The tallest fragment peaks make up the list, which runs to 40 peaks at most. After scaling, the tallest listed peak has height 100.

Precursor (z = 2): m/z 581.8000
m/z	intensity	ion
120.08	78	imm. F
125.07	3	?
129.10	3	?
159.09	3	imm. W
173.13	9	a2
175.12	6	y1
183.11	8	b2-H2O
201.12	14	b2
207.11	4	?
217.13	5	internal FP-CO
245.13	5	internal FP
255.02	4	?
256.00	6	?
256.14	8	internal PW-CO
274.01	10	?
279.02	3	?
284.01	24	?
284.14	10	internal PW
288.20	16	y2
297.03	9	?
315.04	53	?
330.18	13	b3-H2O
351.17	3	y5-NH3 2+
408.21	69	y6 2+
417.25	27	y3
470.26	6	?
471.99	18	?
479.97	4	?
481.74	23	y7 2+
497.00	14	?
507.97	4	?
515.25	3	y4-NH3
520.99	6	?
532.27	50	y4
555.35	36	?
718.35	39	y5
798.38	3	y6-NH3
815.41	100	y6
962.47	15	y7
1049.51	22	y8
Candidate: ISFPWN[Deamidated]EIR [0.99]
PTMs: deamidation on N6 | Molecular formula: C55H79N13O15 | Calculated mass: 1161.5819 Da | Precursor error: +3.1 ppm | Explained intensity: 72% | Source protein: Merlin (NF2, P35240) | Protein's organism: Homo sapiens | Neutral mass: 1161.585 Da

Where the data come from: The sample was taken from Homo sapiens. Enzyme: trypsin. Ion dissociation was performed by HCD.